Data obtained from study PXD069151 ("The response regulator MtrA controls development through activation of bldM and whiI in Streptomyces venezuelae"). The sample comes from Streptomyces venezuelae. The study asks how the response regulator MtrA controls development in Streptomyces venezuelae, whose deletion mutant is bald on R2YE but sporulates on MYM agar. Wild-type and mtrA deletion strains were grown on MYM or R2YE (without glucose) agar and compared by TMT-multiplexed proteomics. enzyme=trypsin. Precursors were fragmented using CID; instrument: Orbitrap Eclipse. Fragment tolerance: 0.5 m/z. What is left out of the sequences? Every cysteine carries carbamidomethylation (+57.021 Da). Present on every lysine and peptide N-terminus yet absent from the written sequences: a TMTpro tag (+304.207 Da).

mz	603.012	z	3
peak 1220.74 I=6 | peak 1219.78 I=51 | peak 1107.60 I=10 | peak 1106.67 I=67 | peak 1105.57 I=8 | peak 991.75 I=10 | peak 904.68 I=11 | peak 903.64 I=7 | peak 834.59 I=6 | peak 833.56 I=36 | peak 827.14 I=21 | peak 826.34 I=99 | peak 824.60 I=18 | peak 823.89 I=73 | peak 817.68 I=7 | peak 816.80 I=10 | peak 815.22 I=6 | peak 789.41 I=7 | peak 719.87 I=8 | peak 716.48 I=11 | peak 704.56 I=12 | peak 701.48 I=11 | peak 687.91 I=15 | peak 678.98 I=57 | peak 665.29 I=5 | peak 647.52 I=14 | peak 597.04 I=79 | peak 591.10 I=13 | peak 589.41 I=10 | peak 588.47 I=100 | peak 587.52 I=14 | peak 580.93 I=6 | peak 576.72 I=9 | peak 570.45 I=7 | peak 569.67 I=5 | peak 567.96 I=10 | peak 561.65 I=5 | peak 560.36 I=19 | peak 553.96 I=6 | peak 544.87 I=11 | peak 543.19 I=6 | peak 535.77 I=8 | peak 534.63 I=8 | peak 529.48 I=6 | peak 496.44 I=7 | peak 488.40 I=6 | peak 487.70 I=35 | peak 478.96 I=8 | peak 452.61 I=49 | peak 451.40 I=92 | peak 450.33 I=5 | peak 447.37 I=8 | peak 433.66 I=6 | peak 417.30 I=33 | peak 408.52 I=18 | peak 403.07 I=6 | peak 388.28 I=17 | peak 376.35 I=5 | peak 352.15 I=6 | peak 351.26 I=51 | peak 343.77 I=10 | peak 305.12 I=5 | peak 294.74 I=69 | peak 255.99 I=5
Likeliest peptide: AALSGEASDIHK
Assignment confidence: 0.99
Alternative assignments: none
Elemental formula: C66[13C]14H133N17[15N]4O25 | Share of listed intensity explained: 65% | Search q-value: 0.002 | Taxon: Streptomyces venezuelae | Observed mass: 1806.014 Da | Peptide ends: one end was not made by the enzyme | Order not fixed by the main ion series: none
Peaks accounted for:
294.74,y2 2+
351.26,y3 2+
376.35,b1
408.52,b6-H2O 2+
417.30,b6 2+
447.37,b2
451.40,y1
478.96,y6-H2O 2+
487.70,y6 2+ or b8-H2O 2+
496.44,b8 2+
544.87,b9-H2O 2+
553.96,b9 2+
560.36,b3
570.45,y2-H2O
580.93,y8 2+
588.47,y2
589.41,y2 isotope
597.04,p-H2O 3+
647.52,b4
678.98,b11 2+
701.48,y3
704.56,b5
716.48,y11 2+
833.56,b6
834.59,b6 isotope
903.64,y5
904.68,b7
991.75,b8
1106.67,b9
1107.60,b9 isotope
1219.78,b10
1220.74,b10 isotope